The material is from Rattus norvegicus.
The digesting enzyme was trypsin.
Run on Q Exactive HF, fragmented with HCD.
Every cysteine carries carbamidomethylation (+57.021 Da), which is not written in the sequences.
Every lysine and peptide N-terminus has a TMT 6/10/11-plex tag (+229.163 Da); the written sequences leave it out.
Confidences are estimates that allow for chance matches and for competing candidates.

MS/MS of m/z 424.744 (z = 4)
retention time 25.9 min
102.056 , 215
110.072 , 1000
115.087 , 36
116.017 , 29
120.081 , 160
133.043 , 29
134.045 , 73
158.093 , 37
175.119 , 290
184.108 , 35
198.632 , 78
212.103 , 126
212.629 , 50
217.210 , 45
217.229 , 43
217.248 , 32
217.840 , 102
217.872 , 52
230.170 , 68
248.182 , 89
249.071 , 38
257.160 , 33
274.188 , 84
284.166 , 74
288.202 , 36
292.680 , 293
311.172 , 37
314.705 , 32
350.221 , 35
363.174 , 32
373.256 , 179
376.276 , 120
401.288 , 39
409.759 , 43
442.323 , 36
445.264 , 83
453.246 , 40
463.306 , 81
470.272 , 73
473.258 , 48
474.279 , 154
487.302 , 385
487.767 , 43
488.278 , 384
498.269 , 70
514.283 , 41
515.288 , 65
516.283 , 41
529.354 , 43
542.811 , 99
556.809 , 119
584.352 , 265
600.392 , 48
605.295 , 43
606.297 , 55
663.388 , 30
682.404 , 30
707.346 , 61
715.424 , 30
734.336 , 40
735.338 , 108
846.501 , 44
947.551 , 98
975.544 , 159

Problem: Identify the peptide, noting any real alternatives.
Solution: RLEAFEHPNVVR - 0.99

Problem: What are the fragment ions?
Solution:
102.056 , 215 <imm E>
110.072 , 1000 <imm H>
115.087 , 36 <unknown>
116.017 , 29 <unknown>
120.081 , 160 <imm F>
133.043 , 29 <unknown>
134.045 , 73 <unknown>
158.093 , 37 <y1-NH3>
175.119 , 290 <y1>
184.108 , 35 <int PN-CO>
198.632 , 78 <unknown>
212.103 , 126 <int PN>
212.629 , 50 <unknown>
217.210 , 45 <unknown>
217.229 , 43 <unknown>
217.248 , 32 <unknown>
217.840 , 102 <unknown>
217.872 , 52 <unknown>
230.170 , 68 <tag ion>
248.182 , 89 <unknown>
249.071 , 38 <unknown>
257.160 , 33 <y2-NH3>
274.188 , 84 <y2>
284.166 , 74 <y5-NH3++>
288.202 , 36 <unknown>
292.680 , 293 <y5++>
311.172 , 37 <int PNV>
314.705 , 32 <b3++>
350.221 , 35 <b4++>
363.174 , 32 <unknown>
373.256 , 179 <y3>
376.276 , 120 <unknown>
401.288 , 39 <unknown>
409.759 , 43 <unknown>
442.323 , 36 <unknown>
445.264 , 83 <unknown>
453.246 , 40 <unknown>
463.306 , 81 <unknown>
470.272 , 73 <y4-NH3>
473.258 , 48 <unknown>
474.279 , 154 <unknown>
487.302 , 385 <y4>
487.767 , 43 <unknown>
488.278 , 384 <b6++>
498.269 , 70 <unknown>
514.283 , 41 <unknown>
515.288 , 65 <unknown>
516.283 , 41 <unknown>
529.354 , 43 <unknown>
542.811 , 99 <unknown>
556.809 , 119 <b7++>
584.352 , 265 <y5>
600.392 , 48 <unknown>
605.295 , 43 <unknown>
606.297 , 55 <unknown>
663.388 , 30 <unknown>
682.404 , 30 <b4-NH3>
707.346 , 61 <unknown>
715.424 , 30 <unknown>
734.336 , 40 <unknown>
735.338 , 108 <unknown>
846.501 , 44 <b5>
947.551 , 98 <a6>
975.544 , 159 <b6>

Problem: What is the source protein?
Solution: Cyclin-dependent kinase 4 (Cdk4, P35426), residues 62 to 73.

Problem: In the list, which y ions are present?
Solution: y1, y2, y3, y4 and y5.

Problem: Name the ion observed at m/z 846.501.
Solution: It is b5 at m/z 846.501: the first 5 residues (RLEAF), charge 1+.

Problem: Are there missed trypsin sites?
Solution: 1 altogether: after R1.